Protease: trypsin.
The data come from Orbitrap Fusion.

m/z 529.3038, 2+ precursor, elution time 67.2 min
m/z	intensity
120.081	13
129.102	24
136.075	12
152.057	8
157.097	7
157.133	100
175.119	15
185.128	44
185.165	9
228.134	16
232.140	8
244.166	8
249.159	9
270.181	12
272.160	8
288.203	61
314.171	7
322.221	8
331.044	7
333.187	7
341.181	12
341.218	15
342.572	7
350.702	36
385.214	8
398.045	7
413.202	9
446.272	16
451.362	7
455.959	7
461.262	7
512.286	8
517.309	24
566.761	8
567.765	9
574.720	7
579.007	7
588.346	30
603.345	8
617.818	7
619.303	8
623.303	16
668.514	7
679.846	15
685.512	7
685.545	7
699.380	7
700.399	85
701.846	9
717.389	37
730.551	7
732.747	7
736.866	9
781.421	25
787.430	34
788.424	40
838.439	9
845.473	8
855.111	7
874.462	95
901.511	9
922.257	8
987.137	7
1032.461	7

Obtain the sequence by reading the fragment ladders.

Precursor neutral mass is 1056.593 Da (m/z 529.3038, charge state 2+).

y series (read from the C-terminus; start 19.018, water plus a proton):
y1 175.119: +156.101 = R
y2 232.140: +57.021 = G
y3 333.187: +101.047 = T
y4 446.272: +113.085 = L/I
y5 517.309: +71.037 = A
y6 588.346: +71.037 = A
y7 717.389: +129.043 = E
y8 788.424: +71.035 = A
y9 901.511: +113.087 = L/I
From the last y ion to the whole peptide (MH+): 156.09 = perhaps R, or G + V (order unknown)

The b series goes from the N-terminus, and its starting value is a proton (1.007):
b ion 157.097: +156.090 = perhaps R, or G + V (order unknown)
b ion 270.181: +113.084 = L/I
b ion 341.218: +71.037 = A

That gives {156.090}LAEAALTGR; these steps do not settle the rest. Each L may be isoleucine.

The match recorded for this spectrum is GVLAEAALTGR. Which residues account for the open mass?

156.090: GV, 156.090 by calculation
Peptide mass: 1056.593 Da (calculated).

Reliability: 99%
Annotated peaks: y8 at 788.424; y7 at 717.389; y6 at 588.346; y5 at 517.309; a2 at 129.102; y4 at 446.272; b4 at 341.218; y1 at 175.119; b3 at 270.181; y9 at 901.511; y2 at 232.140; y7-H2O at 699.380; y3 at 333.187; b2 at 157.097; internal LAE at 314.171
Apparently also in the isolation window: ALSSPSLDIR/2 at m/z 529.80, with b2 at 185.128; b3 at 272.160; y2 at 288.203; y5 at 603.345; y6 at 700.399; y7 at 787.430; y8 at 874.462